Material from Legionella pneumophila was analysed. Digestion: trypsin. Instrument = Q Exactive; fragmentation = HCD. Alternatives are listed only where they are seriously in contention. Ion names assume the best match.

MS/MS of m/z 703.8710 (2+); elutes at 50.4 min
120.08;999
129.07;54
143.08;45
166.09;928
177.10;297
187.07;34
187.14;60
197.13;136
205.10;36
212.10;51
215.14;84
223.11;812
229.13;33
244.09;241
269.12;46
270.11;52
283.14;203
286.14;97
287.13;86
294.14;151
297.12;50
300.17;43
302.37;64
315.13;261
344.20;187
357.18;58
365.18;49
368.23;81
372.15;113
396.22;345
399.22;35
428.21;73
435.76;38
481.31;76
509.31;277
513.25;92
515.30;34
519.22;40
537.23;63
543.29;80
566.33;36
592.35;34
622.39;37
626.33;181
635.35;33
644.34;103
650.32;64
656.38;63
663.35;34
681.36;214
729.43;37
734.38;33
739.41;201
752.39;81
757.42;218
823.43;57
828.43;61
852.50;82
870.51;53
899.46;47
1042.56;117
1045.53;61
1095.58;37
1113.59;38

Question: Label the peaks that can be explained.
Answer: 166.09 [y1]; 223.11 [y2]; 294.14 [y3]; 365.18 [y4]; 537.23 [y6]; 650.32 [y7]; 1045.53 [y12]; 215.14 [b2]; 644.34 [b7]; 757.42 [b8]; 870.51 [b9]; 1042.56 [b11]; 1113.59 [b12]; 205.10 [y2-H2O]; 519.22 [y6-H2O]; 197.13 [b2-H2O]; 344.20 [b3-H2O]; 626.33 [b7-H2O]; 739.41 [b8-H2O]; 852.50 [b9-H2O]; 1095.58 [b12-H2O]; 187.14 [a2]; 729.43 [a8]; 129.07 [GA internal]; 143.08 [AA internal]; 187.07 [DA internal]; 212.10 [PGG internal]; 244.09 [GDA internal]; 283.14 [PGGA internal]; 286.14 [IGD internal]; 315.13 [GDAA internal]; 357.18 [IGDA internal]; 396.22 [PGGAL internal]; 399.22 [LIGD internal]; 509.31 [PGGALI internal]; 120.08 [F immonium]

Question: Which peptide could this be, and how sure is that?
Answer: LTFPGGALIGDAAGF 0.99